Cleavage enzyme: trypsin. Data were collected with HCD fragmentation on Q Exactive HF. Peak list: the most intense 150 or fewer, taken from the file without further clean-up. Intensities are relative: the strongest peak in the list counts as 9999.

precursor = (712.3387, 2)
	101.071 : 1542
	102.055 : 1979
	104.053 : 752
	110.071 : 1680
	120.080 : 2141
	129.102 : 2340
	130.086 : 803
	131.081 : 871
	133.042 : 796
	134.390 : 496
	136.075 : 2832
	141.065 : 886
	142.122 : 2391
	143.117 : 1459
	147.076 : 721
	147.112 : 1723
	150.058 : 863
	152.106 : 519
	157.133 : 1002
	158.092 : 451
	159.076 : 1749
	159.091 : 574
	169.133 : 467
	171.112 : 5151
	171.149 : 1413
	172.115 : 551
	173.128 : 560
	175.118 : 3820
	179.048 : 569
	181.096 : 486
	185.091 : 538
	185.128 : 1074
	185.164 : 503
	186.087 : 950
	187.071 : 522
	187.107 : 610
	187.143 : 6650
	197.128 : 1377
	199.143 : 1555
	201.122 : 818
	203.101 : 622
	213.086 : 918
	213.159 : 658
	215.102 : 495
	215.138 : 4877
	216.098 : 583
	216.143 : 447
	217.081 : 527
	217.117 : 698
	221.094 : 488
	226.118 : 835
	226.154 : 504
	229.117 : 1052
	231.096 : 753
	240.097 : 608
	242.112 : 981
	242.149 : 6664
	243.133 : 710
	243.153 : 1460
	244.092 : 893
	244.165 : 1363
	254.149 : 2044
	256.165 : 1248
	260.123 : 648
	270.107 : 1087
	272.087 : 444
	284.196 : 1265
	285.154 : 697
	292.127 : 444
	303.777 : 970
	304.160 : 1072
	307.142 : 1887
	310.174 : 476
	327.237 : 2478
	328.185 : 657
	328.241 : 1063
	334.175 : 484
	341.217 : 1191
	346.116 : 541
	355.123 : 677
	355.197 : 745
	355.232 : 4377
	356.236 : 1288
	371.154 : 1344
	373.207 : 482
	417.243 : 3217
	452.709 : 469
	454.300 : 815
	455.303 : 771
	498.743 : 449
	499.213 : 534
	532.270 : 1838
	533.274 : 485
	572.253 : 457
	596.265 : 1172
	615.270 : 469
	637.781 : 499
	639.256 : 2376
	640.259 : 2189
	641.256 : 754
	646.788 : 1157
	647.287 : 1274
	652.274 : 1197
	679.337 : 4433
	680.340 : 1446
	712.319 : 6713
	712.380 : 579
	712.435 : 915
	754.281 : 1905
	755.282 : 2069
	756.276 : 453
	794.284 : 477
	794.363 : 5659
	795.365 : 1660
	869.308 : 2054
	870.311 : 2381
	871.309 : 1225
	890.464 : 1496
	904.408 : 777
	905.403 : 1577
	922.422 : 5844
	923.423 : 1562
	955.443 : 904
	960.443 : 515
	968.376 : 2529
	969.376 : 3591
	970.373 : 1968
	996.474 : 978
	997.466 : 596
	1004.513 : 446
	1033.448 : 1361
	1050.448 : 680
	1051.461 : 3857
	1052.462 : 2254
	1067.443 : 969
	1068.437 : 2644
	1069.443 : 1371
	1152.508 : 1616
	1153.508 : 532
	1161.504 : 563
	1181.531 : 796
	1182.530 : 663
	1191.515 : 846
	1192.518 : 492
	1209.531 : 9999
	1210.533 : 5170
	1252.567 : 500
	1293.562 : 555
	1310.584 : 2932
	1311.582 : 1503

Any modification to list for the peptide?
Negative.

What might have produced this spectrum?
1. ITGTEQDFDIER [99%]

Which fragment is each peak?
Q immonium	101.071
E immonium	102.055
F immonium	120.080
internal TG-CO	131.081
internal TG-H2O	141.065
y_1-NH3	158.092
internal TG	159.076
y_1	175.118
a_2	187.143
b_2-H2O	197.128
internal DI-CO	201.122
internal TE-CO	203.101
internal TE-H2O	213.086
b_2	215.138
internal QD-CO	216.098
b_2 M+1	216.143
internal DI	229.117
internal TE	231.096
internal TGT-H2O	242.112
internal IE	243.133
internal QD	244.092
a_3	244.165
b_3-H2O	254.149
internal TGT	260.123
y_2	304.160
b_4-H2O	355.197
b_4	373.207
y_3	417.243
y_7-H2O 2+	452.709
y_4	532.270
y_4 M+1	533.274
y_10-H2O 2+	596.265
y_11-H2O 2+	646.788
y_11-H2O 2+ M+1	647.287
y_5	679.337
y_5 M+1	680.340
y_6	794.363
y_6 M+1	795.365
y_7-H2O	904.408
y_7-NH3	905.403
y_7	922.422
y_7 M+1	923.423
y_8-H2O	1033.448
y_8	1051.461
y_8 M+1	1052.462
y_9	1152.508
y_9 M+1	1153.508
y_10-H2O	1191.515
y_10-H2O M+1	1192.518
y_10	1209.531
y_10 M+1	1210.533
y_11-NH3	1293.562
y_11	1310.584
y_11 M+1	1311.582

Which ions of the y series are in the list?
y1, y2, y3, y4, y5, y6, y7, y8, y9, y10 and y11.

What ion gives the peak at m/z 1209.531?
m/z 1209.531 is y_10: the last 10 residues (GTEQDFDIER), charge 1+.

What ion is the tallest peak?
Identity of m/z 1209.531: y_10 - the last 10 residues (GTEQDFDIER), charge 1+.